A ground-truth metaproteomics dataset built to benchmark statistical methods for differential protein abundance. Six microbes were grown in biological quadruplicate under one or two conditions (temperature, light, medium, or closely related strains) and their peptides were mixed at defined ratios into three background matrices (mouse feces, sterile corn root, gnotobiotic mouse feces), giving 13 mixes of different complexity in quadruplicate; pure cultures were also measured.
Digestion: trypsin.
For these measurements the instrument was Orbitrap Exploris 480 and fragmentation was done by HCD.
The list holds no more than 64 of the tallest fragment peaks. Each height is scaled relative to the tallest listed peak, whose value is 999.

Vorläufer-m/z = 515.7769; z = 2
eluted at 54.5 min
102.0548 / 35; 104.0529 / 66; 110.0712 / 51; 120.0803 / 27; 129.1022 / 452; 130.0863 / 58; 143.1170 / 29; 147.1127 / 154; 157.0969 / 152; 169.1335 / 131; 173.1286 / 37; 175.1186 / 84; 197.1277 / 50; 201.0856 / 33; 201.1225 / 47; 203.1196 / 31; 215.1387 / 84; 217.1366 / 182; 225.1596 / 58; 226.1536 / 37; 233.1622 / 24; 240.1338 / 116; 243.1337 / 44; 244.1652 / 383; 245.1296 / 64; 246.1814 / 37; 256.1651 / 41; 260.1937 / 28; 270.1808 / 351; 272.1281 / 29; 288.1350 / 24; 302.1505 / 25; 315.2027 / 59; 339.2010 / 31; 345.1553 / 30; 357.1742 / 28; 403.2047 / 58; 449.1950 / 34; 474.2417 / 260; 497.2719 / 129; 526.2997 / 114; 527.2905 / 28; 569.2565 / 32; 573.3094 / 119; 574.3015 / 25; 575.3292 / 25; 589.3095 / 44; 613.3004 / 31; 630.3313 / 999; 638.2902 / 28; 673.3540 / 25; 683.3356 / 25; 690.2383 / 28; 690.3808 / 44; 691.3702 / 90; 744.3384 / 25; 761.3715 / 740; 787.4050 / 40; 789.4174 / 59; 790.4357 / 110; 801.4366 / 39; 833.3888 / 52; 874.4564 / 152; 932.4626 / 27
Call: GVIMGVANNR
Match probability: 0.99
Other contenders: n/a
PTMs: none
Theoretical neutral mass: 1029.5389 Da
Precursor mass error: +0.3 ppm
Observed mass: 1029.539 Da
Assigned peaks: 104.05 [imm. M]; 129.10 [a2]; 157.10 [b2]; 175.12 [y1]; 217.14 [int IM-28]; 245.13 [int IM]; 270.18 [b3]; 288.14 [int MGV]; 302.15 [int IMG]; 403.20 [y3]; 474.24 [y4]; 573.31 [y5]; 613.30 [y6-17]; 630.33 [y6]; 744.34 [y7-17]; 761.37 [y7]; 874.46 [y8]